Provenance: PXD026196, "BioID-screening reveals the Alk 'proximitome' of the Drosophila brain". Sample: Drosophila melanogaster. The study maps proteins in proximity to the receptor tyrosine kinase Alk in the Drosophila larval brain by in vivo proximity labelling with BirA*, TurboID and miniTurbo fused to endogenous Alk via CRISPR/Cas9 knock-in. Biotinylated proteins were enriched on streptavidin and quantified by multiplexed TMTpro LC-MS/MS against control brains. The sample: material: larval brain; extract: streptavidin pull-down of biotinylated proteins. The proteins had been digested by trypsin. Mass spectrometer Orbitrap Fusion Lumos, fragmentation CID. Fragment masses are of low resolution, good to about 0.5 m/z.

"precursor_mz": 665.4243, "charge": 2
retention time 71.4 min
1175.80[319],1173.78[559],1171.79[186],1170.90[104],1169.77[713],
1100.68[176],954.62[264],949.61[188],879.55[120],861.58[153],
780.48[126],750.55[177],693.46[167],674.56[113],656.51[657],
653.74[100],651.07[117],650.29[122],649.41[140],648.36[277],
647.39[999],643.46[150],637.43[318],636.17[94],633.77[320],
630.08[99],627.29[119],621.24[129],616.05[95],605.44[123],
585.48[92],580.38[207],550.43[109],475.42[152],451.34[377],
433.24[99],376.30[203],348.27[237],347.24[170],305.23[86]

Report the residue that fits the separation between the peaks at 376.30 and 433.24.
The residue mass of glycine (G) is 57.02, which matches the gap of 56.94.

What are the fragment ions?
451.34 [y1], 550.43 [y2], 637.43 [y3], 750.55 [y4], 954.62 [y6], 376.30 [b1], 433.24 [b2], 580.38 [b3], 693.46 [b4], 780.48 [b5], 879.55 [b6], 861.58 [b6-H2O], 348.27 [a1], 656.51 [prec-H2O²⁺]

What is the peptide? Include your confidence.
(tmtpro)-AGFLSVK(tmtpro) (firm, 99%)

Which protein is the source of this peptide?
Protein still life, isoform SIF type 1 (sif, P91621), residues 846 to 852.

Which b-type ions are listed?
b1, b2, b3, b4, b5 and b6.